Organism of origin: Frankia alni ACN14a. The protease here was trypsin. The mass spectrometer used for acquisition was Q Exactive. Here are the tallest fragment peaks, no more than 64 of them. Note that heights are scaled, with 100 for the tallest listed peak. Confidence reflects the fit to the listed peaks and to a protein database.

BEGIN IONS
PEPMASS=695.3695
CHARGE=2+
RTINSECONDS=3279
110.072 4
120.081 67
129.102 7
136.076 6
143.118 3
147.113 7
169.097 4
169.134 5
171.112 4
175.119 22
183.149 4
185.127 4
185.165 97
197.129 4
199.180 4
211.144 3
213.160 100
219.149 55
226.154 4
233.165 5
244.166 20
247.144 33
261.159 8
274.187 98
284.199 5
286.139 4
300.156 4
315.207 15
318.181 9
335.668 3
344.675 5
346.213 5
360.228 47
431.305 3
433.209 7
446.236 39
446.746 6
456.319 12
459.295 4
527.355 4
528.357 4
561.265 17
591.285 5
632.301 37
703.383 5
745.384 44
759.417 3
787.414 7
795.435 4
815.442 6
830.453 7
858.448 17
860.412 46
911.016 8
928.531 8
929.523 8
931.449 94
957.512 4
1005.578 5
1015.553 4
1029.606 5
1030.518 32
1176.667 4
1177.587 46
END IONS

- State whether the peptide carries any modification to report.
  No, there is none to report.

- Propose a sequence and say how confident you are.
  LVFVADLADGDVR 0.99

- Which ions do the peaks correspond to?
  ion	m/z
b2	213.160
y2	274.187
a2	185.165
y9	931.449
F immonium	120.081
int(VF-28)	219.149
b3	360.228
y11	1177.587
y8	860.412
y7	745.384
y4	446.236
y6	632.301
int(VF)	247.144
y10	1030.518
y1	175.119
y5	561.265
int(FVA)	318.181
int(FVAD)	433.209
int(VFV)	346.213
b4	459.295
int(VAD)	286.139
int(VA)	171.112
int(ADL)	300.156
int(LA)	185.127
a4	431.305
int(VA-28)	143.118

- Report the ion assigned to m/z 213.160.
  The ion at m/z 213.160 is b2, corresponding to the first 2 residues (LV), charge 1+.

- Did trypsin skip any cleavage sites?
  None.